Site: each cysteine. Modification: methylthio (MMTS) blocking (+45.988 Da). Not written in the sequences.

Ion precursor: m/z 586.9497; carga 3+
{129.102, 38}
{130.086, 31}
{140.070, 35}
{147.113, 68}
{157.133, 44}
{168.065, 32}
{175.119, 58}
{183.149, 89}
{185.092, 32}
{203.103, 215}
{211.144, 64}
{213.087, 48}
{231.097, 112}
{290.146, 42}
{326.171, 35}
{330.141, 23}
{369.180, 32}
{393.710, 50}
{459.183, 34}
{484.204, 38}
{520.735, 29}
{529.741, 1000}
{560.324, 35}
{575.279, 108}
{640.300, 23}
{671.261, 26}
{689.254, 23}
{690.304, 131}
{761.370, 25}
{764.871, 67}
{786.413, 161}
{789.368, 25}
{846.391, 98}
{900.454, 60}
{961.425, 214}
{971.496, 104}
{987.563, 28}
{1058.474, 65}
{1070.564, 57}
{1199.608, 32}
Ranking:
#1 TESNQEVANPEHYIK | secure
PTMs: none | Elemental formula: C75H115N21O28 | Calculated mass: 1757.8220 Da | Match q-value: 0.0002 | Taxon: Rattus norvegicus | Measured neutral mass: 1757.827 Da
Assigned peaks:
y1-H2O: 129.102
y1-NH3: 130.086
y1: 147.113
a2: 203.103
b2-H2O: 213.087
b2: 231.097
int(SNQ): 330.141
y6 2+: 393.710
int(ESNQ): 459.183
y4: 560.324
b6-H2O: 671.261
y13 2+: 764.871
y6: 786.413
y7: 900.454
y8: 971.496
y9: 1070.564
y10: 1199.608

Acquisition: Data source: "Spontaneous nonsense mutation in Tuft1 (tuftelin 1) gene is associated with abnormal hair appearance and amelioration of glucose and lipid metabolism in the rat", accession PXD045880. The sample was prepared from Rattus norvegicus. Recorded for this sample: strain: BXH6 recombinant inbred; material: liver; genotype: wild type. enzyme=trypsin. For these measurements the instrument was Orbitrap Exploris 480 and fragmentation was done by HCD.